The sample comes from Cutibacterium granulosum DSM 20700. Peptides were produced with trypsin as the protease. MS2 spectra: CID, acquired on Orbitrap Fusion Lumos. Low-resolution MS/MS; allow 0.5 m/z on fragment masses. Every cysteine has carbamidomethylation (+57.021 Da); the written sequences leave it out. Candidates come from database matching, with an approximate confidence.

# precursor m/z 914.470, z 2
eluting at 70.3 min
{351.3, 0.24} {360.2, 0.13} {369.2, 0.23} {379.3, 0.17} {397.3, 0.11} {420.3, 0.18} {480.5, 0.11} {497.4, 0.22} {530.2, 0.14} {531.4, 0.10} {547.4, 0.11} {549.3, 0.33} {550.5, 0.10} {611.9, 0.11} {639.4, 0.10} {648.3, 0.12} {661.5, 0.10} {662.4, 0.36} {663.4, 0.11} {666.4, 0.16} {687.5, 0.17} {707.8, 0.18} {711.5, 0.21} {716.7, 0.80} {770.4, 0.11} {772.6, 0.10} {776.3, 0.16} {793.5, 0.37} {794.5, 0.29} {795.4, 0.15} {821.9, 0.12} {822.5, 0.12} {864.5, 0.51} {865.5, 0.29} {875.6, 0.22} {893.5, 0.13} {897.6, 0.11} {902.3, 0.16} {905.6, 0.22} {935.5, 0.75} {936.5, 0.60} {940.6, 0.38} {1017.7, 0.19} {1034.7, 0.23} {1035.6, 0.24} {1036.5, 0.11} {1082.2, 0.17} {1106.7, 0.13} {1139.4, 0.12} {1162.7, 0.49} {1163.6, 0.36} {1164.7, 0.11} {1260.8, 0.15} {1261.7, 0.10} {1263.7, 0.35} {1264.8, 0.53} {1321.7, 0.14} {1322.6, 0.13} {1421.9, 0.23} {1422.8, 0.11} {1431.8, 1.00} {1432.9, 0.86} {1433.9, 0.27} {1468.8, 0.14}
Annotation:
ion	m/z
y15	1431.8
y15+i	1432.9
y15²⁺	716.7
y9	935.5
y8	864.5
y12	1162.7
y7	793.5
y12+i	1163.6
y6	662.4
y13	1263.7
y5	549.3
y8+i	865.5
b12	1035.6
y10	1034.7
a4	369.2
precursor-H2O²⁺	905.6
b10-H2O	875.6
b12-H2O or y10-NH3	1017.7
y4	420.3
b4-H2O	379.3
b7	666.4
b10	893.5
b7-H2O	648.3
b4	397.3
b6-H2O	547.4
b12+i	1036.5
y6+i	663.4
y5+i	550.5
Match: EGPLPATGAVAAMIESASR
How sure: 99%
Modified residues: none
Chemical formula: C77H130N22O27S
Theoretical neutral mass: 1826.9196 Da
Matched intensity: 59%
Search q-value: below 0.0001
Protein: HAD family hydrolase (H641_05761, U1EXL8)
Protein positions: 158-176
Organism: Cutibacterium granulosum
Neutral mass: 1826.925 Da
Stretches of unproven order: E1-L4, P5-A6, G8-A9, S16-R19